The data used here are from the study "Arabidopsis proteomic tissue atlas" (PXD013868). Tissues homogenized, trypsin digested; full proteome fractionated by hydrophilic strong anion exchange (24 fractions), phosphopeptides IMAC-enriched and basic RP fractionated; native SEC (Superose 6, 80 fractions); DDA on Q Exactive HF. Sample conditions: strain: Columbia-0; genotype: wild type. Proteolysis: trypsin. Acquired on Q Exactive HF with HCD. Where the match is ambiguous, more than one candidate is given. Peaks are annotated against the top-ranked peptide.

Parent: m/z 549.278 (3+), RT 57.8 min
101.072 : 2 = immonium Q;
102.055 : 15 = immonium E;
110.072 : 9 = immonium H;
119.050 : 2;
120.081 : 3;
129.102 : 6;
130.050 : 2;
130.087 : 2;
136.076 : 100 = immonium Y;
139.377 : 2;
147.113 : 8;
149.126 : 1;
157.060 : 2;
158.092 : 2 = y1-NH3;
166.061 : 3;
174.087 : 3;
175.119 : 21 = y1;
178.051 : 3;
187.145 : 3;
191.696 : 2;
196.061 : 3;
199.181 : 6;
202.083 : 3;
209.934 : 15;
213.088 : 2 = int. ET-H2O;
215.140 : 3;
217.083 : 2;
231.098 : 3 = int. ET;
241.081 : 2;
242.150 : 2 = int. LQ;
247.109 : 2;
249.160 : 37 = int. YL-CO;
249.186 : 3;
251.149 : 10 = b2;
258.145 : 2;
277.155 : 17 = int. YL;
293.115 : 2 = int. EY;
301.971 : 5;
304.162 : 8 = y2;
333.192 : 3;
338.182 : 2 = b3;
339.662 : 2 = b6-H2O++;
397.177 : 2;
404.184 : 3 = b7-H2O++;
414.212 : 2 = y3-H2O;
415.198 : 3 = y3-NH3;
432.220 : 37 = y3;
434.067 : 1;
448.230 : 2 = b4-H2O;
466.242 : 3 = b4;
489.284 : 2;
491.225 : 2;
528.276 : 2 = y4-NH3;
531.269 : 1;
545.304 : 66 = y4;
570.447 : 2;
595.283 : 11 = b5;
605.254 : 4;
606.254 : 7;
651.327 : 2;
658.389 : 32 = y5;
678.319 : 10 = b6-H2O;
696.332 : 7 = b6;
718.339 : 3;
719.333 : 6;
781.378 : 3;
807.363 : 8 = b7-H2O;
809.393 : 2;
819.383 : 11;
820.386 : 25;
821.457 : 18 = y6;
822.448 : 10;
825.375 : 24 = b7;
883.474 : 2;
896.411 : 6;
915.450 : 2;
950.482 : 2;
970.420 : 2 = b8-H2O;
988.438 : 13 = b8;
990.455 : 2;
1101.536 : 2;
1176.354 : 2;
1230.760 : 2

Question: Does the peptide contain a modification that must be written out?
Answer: No reportable modification.

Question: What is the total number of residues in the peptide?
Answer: It contains 13 residues.

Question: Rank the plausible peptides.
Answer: IHSQETEYLLQER - 0.99

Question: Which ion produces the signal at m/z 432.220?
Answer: The m/z 432.220 peak is y3, meaning the last 3 residues (QER), charge 1+.

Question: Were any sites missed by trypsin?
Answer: There are none.

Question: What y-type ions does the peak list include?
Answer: y1, y2, y3, y4, y5 and y6.

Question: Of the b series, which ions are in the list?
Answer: b2, b3, b4, b5, b6, b7 and b8.